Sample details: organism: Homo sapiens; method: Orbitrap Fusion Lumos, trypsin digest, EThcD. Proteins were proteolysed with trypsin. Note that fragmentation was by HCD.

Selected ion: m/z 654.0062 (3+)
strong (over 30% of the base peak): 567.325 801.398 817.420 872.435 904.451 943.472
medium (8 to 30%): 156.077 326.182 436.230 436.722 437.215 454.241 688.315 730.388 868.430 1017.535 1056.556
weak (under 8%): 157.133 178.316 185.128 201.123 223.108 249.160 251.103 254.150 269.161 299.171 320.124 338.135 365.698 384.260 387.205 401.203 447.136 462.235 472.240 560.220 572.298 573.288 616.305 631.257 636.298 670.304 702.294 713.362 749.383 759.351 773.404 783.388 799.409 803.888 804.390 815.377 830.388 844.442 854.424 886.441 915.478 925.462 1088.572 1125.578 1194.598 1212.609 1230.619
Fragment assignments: [(156.077, "y1 +H"), (269.161, "y2 +L"), (326.182, "y3 +G"), (454.241, "y4 +Q"), (567.325, "y5 +I"), (730.388, "y6 +Y"), (365.698, "y6++"), (817.420, "y7 +S"), (904.451, "y8 +S"), (1017.535, "y9 +I"), (1088.572, "y10 +A"), (573.288, "b5"), (688.315, "b6 +D"), (801.398, "b7 +I"), (401.203, "b7++"), (872.435, "b8 +A"), (436.722, "b8++"), (943.472, "b9 +A"), (472.240, "b9++"), (1056.556, "b10 +I"), (572.298, "b11++ +S"), (1230.619, "b12 +S"), (436.230, "y4-H2O"), (437.215, "y4-NH3"), (713.362, "y6-NH3"), (799.409, "y7-H2O"), (886.441, "y8-H2O"), (670.304, "b6-H2O"), (783.388, "b7-H2O"), (854.424, "b8-H2O"), (925.462, "b9-H2O"), (1125.578, "b11-H2O"), (1212.609, "b12-H2O"), (773.404, "a7"), (844.442, "a8"), (915.478, "a9"), (157.133, "internal IA-CO"), (185.128, "internal IA"), (201.123, "internal LS"), (223.108, "internal SY-CO"), (251.103, "internal SY"), (299.171, "internal IQG"), (320.124, "internal SSY-H2O"), (338.135, "internal SSY"), (447.136, "internal SDED"), (462.235, "internal YIQG")]
Candidate: KLSDEDIAAISSYIQGLH
Confidence: 0.50
Competing matches: KLSDEDIAALSSYIQGLH - 0.50